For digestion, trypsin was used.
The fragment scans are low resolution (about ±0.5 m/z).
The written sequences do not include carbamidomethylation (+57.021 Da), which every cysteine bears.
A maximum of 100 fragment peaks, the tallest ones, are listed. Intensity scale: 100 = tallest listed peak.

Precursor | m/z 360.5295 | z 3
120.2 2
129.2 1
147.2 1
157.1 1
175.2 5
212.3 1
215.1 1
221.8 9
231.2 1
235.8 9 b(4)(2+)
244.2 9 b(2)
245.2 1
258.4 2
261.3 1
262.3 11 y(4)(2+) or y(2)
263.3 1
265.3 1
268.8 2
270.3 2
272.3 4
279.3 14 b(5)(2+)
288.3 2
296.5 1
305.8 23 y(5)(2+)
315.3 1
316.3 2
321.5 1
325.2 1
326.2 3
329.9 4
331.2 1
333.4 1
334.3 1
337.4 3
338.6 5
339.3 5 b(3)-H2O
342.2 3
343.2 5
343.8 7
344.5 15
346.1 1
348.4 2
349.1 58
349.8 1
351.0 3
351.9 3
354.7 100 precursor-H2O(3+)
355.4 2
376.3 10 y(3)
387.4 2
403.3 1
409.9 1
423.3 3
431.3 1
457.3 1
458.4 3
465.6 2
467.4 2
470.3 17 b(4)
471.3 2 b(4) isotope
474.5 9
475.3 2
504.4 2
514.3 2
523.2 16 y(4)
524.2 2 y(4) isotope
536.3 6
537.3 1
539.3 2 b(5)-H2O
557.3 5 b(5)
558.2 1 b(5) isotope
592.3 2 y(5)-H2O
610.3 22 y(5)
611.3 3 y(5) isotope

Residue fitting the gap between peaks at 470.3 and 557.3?
The spacing comes out at 87.0. That corresponds to serine (S), residue mass 87.0.

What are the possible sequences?
KDILSFNDK, 0.99

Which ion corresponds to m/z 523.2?
That peak, m/z 523.2, is y(4): the last 4 residues (FNDK), charge 1+.

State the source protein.
Protein lap4 (CGI_10025025, K1QIL3), residues 1565 to 1573.

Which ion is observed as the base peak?
That peak, m/z 354.7, is precursor-H2O(3+): the whole peptide after loss of water.

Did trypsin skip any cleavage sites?
Missed sites: 1, after K1.